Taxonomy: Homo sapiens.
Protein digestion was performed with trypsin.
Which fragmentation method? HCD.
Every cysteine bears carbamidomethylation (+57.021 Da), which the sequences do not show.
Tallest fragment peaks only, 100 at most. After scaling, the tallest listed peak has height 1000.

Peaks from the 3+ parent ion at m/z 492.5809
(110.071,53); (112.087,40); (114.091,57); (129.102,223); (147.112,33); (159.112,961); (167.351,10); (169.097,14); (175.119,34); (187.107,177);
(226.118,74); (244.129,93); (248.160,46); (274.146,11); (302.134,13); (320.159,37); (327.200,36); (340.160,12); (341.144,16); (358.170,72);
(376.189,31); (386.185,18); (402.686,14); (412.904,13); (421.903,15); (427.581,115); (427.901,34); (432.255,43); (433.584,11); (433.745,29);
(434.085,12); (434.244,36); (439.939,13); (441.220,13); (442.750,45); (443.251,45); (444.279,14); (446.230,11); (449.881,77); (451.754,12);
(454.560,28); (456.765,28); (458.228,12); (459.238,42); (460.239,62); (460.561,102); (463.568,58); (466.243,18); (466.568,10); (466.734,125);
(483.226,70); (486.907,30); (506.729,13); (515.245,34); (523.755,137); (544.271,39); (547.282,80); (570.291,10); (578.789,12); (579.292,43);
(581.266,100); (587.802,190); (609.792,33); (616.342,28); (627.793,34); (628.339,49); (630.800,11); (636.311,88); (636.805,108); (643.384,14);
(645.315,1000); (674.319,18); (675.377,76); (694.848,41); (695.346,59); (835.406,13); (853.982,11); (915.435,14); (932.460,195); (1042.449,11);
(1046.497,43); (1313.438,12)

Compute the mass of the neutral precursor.
1474.721 Da, obtained as 3 × (m/z − 1.00728).

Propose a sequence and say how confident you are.
SVDKNPCKDREK (almost certain, 99%)

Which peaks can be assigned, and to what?
112.087  imm(R-NH3)
129.102  y1-H2O
147.112  y1
159.112  a2
169.097  b2-H2O
187.107  b2
244.129  internal DK
274.146  y4++
302.134  b3
358.170  internal DKN
386.185  internal PCK
432.255  y3
463.568  y11+++
466.734  y7++
486.907  precursor-NH3+++
515.245  y8-NH3++
523.755  y8++
544.271  b5
547.282  y4
579.292  y9-NH3++
587.802  y9++
636.311  y10-H2O++
636.805  y10-NH3++
645.315  y10++
675.377  y5
694.848  y11++
695.346  y11++ isotope
835.406  y6
915.435  y7-NH3
932.460  y7
1046.497  y8